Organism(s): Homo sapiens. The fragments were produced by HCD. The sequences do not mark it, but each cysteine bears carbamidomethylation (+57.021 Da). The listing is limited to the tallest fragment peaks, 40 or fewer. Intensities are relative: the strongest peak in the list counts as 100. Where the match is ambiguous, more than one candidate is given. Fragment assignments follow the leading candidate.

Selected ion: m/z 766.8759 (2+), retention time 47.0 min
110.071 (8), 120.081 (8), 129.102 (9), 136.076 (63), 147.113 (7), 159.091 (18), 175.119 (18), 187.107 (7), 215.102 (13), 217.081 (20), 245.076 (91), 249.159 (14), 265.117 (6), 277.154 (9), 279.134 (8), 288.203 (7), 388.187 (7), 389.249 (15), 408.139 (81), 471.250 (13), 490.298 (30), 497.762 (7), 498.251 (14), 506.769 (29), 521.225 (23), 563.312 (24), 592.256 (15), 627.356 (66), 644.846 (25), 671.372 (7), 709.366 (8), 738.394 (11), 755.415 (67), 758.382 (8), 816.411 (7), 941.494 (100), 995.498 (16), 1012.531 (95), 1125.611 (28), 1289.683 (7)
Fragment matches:
110.071  imm. H
136.076  imm. Y
159.091  imm. W
175.119  y1
217.081  a2
245.076  b2
249.159  internal YL-CO
277.154  internal YL
288.203  y2
389.249  y3
408.139  b3
471.250  y7++
490.298  y4
497.762  y8-H2O++
498.251  y8-NH3++
506.769  y8++
521.225  b4
563.312  y9++
592.256  b5
627.356  y5
644.846  y10++
709.366  y11++
738.394  y6-NH3
755.415  y6
941.494  y7
995.498  y8-NH3
1012.531  y8
1125.611  y9
Leading candidate: DEYLAWQHTTLR - confident, 99%
PTMs: none | Chemical formula: C69H101N19O21 | Error: -3.1 ppm | Share of listed intensity explained: 91% | Source protein: Glutathione S-transferase theta-1 (GSTT1, P30711) | Protein positions: 96-107 | Residues whose order the peaks leave open: none